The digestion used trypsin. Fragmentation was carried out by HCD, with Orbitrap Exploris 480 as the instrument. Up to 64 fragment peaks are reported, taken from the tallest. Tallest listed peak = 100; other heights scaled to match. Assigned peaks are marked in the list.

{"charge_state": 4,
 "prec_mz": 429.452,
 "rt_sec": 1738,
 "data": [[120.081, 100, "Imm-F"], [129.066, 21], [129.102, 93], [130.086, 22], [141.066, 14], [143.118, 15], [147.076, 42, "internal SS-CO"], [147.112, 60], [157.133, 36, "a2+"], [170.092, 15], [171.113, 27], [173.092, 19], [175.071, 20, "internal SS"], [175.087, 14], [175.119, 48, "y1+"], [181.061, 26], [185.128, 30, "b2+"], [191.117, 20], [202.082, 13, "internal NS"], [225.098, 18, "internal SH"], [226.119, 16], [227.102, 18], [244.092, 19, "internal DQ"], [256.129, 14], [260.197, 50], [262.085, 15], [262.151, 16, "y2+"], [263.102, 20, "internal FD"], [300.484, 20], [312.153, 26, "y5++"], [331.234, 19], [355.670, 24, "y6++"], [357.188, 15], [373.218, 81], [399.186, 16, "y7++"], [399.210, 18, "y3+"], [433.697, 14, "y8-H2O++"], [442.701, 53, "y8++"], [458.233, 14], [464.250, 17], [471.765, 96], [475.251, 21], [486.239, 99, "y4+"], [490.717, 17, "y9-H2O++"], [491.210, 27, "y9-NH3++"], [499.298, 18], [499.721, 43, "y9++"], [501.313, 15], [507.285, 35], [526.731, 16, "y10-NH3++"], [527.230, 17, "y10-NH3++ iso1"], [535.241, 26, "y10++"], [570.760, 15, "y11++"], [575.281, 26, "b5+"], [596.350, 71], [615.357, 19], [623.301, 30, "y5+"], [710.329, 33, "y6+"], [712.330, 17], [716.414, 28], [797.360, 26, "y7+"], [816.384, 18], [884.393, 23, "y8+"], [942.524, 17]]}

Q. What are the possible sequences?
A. LAFDQAANSSSHSHSR
Chance of being right: 99%

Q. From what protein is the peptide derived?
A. dynamin GTPase (AXG93_1838s1110, A0A176WGT2), residues 885 to 900.

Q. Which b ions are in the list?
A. b2 and b5.

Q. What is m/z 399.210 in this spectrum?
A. At m/z 399.210 the ion is y3+, which denotes the last 3 residues (HSR), charge 1+.

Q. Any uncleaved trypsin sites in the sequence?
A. None present.